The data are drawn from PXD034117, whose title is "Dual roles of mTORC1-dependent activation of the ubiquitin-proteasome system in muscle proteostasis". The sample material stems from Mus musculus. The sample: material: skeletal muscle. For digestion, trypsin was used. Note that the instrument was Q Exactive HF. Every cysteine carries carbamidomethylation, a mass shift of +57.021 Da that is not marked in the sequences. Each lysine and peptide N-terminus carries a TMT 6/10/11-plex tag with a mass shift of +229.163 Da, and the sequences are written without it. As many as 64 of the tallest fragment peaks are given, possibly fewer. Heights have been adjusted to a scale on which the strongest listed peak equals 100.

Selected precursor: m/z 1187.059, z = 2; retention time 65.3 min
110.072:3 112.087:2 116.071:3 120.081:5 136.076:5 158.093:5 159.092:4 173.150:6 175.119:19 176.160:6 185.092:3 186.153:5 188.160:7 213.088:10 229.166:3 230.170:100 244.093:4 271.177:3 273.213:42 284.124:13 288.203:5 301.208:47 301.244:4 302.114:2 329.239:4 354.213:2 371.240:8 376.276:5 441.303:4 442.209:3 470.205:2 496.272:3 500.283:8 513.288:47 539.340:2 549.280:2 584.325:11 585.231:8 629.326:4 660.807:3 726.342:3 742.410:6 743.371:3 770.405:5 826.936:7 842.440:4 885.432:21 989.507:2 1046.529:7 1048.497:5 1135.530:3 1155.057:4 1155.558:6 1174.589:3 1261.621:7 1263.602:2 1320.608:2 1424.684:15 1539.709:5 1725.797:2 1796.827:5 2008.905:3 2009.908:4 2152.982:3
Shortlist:
1) APDAWDYSQGFVNEEM(ox)IR (0.99)
Formula: C102[13C]4H154N25[15N]O34S | Intensity explained: 85% | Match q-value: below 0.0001 | Protein: NADH-cytochrome b5 reductase 3 (Cyb5r3, Q9DCN2) | Taxon: Mus musculus | Observed mass: 2372.103 Da | Order taken from the database: P2-D3, Q9-G10, F11-M16
Annotated peaks:
intact tag: 230.170
b3: 513.288
b1: 301.208
a1: 273.213
b6: 885.432
y1: 175.119
y12-CH4SO: 1424.684
internal PDA: 284.124
b4: 584.325
internal PD: 213.088
internal PDAWD: 585.231
y4-CH4SO: 500.283
y3-CH4SO: 371.240
y11-CH4SO: 1261.621
y9-CH4SO: 1046.529
a5: 742.410
prec-CH4SO++ isotope: 1155.558
y2: 288.203
Imm-Y: 136.076
y15-CH4SO: 1796.827
Imm-F: 120.081
b5: 770.405
b7: 1048.497
y1-NH3: 158.093
y13-CH4SO: 1539.709
y7-CH4SO: 842.440
prec-CH4SO++: 1155.057
y17-CH4SO isotope: 2009.908
Imm-W: 159.092
internal NE: 244.093
y5-CH4SO: 629.326
y2-NH3: 271.177
y10-CH4SO: 1174.589
y6-CH4SO: 743.371
internal PD-CO: 185.092
y17-CH4SO: 2008.905
b8: 1135.530
internal WD: 302.114
y14-CH4SO: 1725.797
internal PDAW: 470.205
Imm-R-NH3: 112.087
y8-CH4SO: 989.507
b10: 1320.608